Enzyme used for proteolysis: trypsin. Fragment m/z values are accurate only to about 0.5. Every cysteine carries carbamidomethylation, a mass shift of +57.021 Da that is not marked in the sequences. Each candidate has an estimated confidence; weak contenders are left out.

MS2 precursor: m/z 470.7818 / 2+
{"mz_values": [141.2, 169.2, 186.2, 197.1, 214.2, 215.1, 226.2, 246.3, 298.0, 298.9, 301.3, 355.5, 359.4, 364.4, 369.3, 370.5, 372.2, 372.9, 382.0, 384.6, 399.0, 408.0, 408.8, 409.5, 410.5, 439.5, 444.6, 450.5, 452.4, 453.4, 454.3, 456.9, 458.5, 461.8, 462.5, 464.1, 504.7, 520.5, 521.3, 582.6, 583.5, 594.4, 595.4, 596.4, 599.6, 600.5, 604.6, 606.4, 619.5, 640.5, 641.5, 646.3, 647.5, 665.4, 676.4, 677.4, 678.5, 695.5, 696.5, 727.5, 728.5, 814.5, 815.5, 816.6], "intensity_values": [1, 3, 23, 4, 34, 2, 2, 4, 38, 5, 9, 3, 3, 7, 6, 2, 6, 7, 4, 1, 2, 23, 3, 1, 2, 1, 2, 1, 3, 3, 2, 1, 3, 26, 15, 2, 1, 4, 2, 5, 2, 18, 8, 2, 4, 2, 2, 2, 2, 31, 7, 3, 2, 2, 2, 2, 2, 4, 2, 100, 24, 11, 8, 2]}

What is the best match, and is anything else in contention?
NVSPALIAR [95%]

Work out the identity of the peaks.
- a2, 186.2
- b2-NH3, 197.1
- b2, 214.2
- y2, 246.3
- b3, 301.3
- y3, 359.4
- y7^2, 364.4
- b5-NH3, 452.4
- p-H2O^2, 461.8
- y6, 640.5
- y6 isotope, 641.5
- b7, 695.5
- y7, 727.5
- y7 isotope, 728.5

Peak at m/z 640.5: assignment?
The peak at m/z 640.5 is y6: the last 6 residues (PALIAR), charge 1+.